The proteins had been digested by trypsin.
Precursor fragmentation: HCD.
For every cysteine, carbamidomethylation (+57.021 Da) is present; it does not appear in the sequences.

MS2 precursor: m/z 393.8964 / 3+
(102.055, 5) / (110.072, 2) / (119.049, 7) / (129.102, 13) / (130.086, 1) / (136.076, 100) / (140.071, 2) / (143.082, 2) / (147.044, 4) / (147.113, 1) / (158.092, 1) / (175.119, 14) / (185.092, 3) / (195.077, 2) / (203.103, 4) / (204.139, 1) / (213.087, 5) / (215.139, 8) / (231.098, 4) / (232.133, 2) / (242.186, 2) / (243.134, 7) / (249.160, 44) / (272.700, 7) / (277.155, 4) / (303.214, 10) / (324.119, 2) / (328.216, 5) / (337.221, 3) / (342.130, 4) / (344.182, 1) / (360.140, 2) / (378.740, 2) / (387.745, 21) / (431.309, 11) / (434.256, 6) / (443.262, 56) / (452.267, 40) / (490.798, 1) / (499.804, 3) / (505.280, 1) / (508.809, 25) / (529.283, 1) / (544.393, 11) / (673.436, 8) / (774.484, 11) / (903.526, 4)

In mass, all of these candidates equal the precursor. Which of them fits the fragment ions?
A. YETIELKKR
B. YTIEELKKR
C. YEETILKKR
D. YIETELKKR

Option D, YIETELKKR. Match counts for b and y ions: 8 for A, 8 for B, 6 for C and 13 for D.

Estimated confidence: 99%
Peaks accounted for: [(102.055, "E immonium"), (136.076, "Y immonium"), (158.092, "y1-NH3"), (175.119, "y1"), (203.103, "internal-ET-CO"), (213.087, "internal-ET-H2O"), (215.139, "internal-IE-CO"), (231.098, "internal-ET"), (242.186, "internal-LK"), (243.134, "internal-IE"), (249.160, "a2"), (272.700, "y4++"), (277.155, "b2"), (303.214, "y2"), (328.216, "y5-H2O++"), (337.221, "y5++"), (342.130, "internal-ETE-H2O"), (344.182, "internal-IET"), (360.140, "internal-ETE"), (378.740, "y6-H2O++"), (387.745, "y6++"), (431.309, "y3"), (443.262, "y7-H2O++"), (452.267, "y7++"), (499.804, "y8-H2O++"), (508.809, "y8++"), (544.393, "y4"), (673.436, "y5"), (774.484, "y6"), (903.526, "y7")]